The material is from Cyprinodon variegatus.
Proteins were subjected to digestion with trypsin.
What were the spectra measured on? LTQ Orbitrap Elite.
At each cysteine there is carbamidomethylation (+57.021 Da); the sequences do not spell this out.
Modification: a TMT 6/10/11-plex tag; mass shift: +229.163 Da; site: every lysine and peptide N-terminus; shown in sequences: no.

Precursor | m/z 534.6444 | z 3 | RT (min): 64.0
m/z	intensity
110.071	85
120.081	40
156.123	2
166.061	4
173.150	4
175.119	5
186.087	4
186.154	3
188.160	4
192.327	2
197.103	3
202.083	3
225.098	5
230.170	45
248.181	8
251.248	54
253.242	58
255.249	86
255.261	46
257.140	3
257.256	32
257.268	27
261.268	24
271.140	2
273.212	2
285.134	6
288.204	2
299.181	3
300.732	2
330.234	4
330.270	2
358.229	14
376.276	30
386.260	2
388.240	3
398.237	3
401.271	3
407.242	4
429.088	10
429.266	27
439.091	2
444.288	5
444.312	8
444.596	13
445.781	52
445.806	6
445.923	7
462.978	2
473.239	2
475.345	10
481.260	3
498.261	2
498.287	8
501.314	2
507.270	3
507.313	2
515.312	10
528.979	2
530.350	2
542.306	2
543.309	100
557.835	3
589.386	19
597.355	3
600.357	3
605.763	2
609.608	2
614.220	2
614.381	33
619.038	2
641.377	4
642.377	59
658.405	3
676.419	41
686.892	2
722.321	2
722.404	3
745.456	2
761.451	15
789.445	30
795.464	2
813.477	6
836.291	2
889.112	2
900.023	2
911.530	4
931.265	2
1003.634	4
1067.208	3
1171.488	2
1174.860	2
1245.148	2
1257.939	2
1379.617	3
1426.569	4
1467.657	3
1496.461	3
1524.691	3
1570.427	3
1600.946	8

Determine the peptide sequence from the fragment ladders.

Given a precursor m/z of 534.6444 and a charge of 3+, the neutral mass equals 1600.911 Da.

y series, C-terminal residue first, counted from water plus a proton (19.018):
y1 376.276: +357.258 = K(+229.16)
y2 475.345: +99.069 = V
y3 589.386: +114.041 = N
y4 676.419: +87.033 = S
y5 813.477: +137.058 = H
MH+ exceeds the last y ion by 788.44, corresponding to residues not identified by this step

Stepping through the b ions from the N-terminus, beginning from a proton (1.007):
b1 358.229: +357.222 = Q with the terminal +229.16
b2 429.266: +71.037 = A
b3 543.309: +114.043 = N
b4 642.377: +99.068 = V
b5 789.445: +147.068 = F

So the match is QANVFHSNVK, and its mass works out to 1600.909 Da.

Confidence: very high, 99%
Labelled peaks: 110.07 -> imm. H; 120.08 -> imm. F; 186.09 -> internal AN; 197.10 -> internal HS-CO; 202.08 -> internal SN; 225.10 -> internal HS; 230.17 -> whole tag; 257.14 -> internal FH-CO; 285.13 -> internal FH; 330.23 -> a1; 358.23 -> b1; 376.28 -> y1; 398.24 -> y5-H2O^2; 401.27 -> a2; 407.24 -> y5^2; 429.27 -> b2; 475.35 -> y2; 498.26 -> b7-H2O^2; 507.27 -> b7^2; 515.31 -> a3; 543.31 -> b3; 589.39 -> y3; 614.38 -> a4; 642.38 -> b4; 658.41 -> y4-H2O; 676.42 -> y4; 761.45 -> a5; 789.45 -> b5; 795.46 -> y5-H2O; 813.48 -> y5